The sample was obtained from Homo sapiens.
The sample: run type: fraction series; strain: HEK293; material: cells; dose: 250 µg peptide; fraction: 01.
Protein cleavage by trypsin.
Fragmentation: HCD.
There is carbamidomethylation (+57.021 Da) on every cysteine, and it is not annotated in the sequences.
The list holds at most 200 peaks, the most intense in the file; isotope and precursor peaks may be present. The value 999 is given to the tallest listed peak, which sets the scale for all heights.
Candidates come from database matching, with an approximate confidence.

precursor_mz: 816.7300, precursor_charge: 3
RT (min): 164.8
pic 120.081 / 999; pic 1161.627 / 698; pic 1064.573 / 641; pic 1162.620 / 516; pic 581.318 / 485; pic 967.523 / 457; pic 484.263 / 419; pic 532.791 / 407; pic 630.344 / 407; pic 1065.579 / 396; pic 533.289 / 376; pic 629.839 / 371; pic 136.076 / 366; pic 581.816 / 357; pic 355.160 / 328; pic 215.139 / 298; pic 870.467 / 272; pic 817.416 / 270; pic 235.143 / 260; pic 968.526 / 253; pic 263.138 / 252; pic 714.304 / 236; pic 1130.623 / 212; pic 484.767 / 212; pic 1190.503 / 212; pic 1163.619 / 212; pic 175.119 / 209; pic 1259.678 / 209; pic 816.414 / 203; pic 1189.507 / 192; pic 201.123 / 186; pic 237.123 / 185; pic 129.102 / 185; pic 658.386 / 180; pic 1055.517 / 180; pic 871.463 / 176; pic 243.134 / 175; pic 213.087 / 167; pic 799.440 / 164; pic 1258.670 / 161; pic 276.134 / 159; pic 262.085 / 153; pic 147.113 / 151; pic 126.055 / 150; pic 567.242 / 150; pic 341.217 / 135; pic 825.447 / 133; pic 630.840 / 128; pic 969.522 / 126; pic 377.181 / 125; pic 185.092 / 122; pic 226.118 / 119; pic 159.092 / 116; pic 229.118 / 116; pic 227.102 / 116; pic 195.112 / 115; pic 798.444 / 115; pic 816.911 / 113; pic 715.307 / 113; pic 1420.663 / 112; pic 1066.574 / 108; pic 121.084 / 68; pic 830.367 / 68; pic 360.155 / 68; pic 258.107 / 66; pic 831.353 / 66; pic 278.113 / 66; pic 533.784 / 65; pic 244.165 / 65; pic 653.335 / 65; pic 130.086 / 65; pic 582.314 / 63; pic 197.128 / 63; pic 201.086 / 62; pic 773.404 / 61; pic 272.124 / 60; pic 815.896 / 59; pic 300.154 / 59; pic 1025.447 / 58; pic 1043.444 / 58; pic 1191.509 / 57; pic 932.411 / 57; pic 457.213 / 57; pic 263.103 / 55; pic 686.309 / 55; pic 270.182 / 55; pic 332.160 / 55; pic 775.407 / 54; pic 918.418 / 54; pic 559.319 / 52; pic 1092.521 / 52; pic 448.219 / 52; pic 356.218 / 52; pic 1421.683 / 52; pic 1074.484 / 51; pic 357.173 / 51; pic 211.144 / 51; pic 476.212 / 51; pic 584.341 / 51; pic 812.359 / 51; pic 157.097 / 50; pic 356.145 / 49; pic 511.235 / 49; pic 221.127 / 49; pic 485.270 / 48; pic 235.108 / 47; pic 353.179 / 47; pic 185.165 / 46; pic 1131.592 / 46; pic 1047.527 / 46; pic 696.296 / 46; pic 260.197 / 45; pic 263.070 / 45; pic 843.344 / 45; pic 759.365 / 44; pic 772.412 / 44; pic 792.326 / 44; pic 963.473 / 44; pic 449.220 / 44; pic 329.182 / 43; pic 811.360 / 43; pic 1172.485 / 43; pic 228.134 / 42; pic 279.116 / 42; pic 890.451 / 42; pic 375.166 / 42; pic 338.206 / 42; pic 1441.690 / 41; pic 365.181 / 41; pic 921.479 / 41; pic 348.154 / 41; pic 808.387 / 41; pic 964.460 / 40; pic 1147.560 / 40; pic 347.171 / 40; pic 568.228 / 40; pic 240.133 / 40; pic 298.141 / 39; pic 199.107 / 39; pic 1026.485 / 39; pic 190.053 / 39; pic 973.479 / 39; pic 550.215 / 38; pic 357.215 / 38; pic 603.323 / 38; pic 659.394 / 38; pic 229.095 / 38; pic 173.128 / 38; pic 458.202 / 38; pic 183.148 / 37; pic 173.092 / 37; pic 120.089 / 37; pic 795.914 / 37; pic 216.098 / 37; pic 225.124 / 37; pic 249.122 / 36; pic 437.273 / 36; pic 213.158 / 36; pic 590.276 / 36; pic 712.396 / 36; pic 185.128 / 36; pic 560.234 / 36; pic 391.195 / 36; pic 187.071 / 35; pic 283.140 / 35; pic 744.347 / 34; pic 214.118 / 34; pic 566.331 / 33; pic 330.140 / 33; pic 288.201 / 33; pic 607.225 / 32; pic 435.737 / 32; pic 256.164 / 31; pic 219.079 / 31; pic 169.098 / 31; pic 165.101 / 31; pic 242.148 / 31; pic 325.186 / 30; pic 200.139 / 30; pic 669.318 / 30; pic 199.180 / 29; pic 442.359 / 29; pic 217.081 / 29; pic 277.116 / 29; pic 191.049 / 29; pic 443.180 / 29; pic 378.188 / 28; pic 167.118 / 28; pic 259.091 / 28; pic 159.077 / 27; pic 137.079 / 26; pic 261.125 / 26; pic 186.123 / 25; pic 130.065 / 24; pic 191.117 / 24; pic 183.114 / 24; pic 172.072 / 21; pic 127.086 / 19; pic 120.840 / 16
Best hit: EAFQPQEPDFPPPPPDLEQLR selected as M+1
ID confidence: fairly high
Competing matches: n/a
Chemical formula: C112H163N27O35; Calculated monoisotopic mass: 2446.1805 Da; Intensity explained: 61%; Backbone bonds with an ion: 13 of 20; Source protein: Vinculin (VCL, P18206); Residues: 833-853; Neutral mass: 2447.168 Da (M+1 peak)
Peak labels:
175.119: y1
288.201: y2
658.386: y5
773.404: y6
870.467: y7
435.737: y7^2
967.523: y8
484.263: y8^2
1064.573: y9
532.791: y9^2
1161.627: y10
581.318: y10^2
1258.670: y11
629.839: y11^2
201.086: b2
348.154: b3
476.212: b4
830.367: b7
1189.507: b10
330.140: b3-H2O
458.202: b4-H2O
812.359: b7-H2O
1172.485: b10-NH3
173.092: a2
448.219: a4
167.118: int PP-CO
185.092: int PD-CO
195.112: int PP
199.107: int EP-CO
201.123: int DL-CO
213.087: int PD
215.139: int LE-CO
225.124: int LE-H2O
226.118: int QP
227.102: int EP
229.118: int DL
235.108: int DF-CO
242.148: int QL
243.134: int LE
258.107: int QE
263.103: int DF
276.134: int FQ
347.171: int AFQ
355.160: int PQE
360.155: int PDF
567.242: int PQEPD
714.304: int PQEPDF
120.081: immonium F
121.084: immonium F M+1
484.767: y8^2 M+1
485.270: y8^2 M+2
533.289: y9^2 M+1
581.816: y10^2 M+1
582.314: y10^2 M+2
630.344: y11^2 M+1
630.840: y11^2 M+2
659.394: y5 M+1
715.307: int PQEPDF M+1
871.463: y7 M+1
968.526: y8 M+1
969.522: y8 M+2
1065.579: y9 M+1
1066.574: y9 M+2
1162.620: y10 M+1
1163.619: y10 M+2
1190.503: b10 M+1
1191.509: b10 M+2
1259.678: y11 M+1